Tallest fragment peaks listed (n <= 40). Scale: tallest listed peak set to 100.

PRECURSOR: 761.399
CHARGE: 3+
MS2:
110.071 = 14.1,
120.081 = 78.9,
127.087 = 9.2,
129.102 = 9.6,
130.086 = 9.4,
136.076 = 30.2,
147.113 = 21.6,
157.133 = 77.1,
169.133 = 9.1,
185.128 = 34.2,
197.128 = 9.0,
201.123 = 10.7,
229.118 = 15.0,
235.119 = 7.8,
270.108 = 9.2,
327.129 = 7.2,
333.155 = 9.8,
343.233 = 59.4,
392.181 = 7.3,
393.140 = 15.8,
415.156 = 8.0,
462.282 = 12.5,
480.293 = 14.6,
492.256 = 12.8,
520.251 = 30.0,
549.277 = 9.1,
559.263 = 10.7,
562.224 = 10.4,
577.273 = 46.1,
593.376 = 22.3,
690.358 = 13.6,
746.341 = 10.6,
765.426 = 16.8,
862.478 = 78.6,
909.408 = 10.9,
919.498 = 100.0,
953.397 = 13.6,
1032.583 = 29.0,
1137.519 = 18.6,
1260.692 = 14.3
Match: ALFGQNDYIDILGPGDLHPVK
Probability: 0.99
Modifications: none | Elemental formula: C105H160N26O31 | Calculated mass: 2281.1743 Da | Cleavages seen: 13 of 20 | Residues whose order the peaks leave open: A1-L2, F3-D7, G15-D16, P19-V20
Fragment ions: 919.498 [y9], 120.081 [Imm-F], 862.478 [y8], 157.133 [a2], 343.233 [y3], 185.128 [b2], 136.076 [Imm-Y], 520.251 [internal-PGDLH], 1032.583 [y10], 593.376 [y5], 147.113 [y1], 1137.519 [b10], 765.426 [y7], 393.140 [internal-NDY], 229.118 [internal-ID], 480.293 [y4], 1260.692 [y12], 110.071 [Imm-H], 462.282 [y4-H2O], 909.408 [b8], 201.123 [internal-ID-CO], 746.341 [b7], 333.155 [internal-FGQ], 129.102 [y1-H2O], 130.086 [y1-NH3], 270.108 [internal-PGD], 169.133 [internal-PV-CO], 197.128 [internal-PV], 415.156 [internal-GQND], 235.119 [internal-HP], 392.181 [internal-DYI], 327.129 [internal-GPGD]

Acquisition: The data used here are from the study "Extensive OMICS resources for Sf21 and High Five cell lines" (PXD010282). Species listed for the study: Spodoptera frugiperda and Trichoplusia ni. The sample was digested using trypsin. Note that fragments of known charge are reported as if singly charged.